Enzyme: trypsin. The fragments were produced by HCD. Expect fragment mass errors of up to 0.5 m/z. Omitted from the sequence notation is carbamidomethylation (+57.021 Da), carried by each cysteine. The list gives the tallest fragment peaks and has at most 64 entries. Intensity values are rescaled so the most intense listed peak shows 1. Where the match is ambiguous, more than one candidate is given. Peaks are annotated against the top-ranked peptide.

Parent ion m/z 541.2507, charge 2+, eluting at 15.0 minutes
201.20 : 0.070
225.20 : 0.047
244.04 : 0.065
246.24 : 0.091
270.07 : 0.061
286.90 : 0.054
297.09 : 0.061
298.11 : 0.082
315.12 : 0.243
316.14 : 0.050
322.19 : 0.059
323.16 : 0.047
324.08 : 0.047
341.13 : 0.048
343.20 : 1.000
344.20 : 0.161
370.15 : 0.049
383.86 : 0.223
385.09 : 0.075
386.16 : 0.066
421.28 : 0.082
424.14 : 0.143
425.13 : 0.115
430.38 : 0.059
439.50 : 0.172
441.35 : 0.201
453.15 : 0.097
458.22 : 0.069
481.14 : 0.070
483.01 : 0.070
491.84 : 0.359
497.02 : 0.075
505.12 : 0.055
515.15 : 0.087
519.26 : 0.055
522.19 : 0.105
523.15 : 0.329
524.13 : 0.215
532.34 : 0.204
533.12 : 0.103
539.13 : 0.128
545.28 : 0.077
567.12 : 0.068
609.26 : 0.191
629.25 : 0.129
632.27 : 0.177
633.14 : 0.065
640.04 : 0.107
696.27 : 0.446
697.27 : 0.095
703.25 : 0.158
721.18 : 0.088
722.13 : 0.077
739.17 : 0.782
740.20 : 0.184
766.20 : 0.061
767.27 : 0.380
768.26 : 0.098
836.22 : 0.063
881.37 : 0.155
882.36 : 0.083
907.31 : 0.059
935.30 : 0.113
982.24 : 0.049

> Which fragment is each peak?
322.19 y(2); 421.28 y(3); 522.19 y(4); 609.26 y(5); 696.27 y(6); 767.27 y(7); 315.12 b(3); 386.16 b(4); 907.31 b(9); 505.12 y(4)-NH3; 297.09 b(3)-H2O; 298.11 b(3)-NH3; 532.34 parent-H2O 2+; 697.27 y(6) isotope; 768.26 y(7) isotope

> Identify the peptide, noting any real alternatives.
ADQASSTVM(ox)R
Conf.: very high, 99%

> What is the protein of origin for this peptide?
Spore germination protein GerM (gerM, P39072), residues 70 to 79.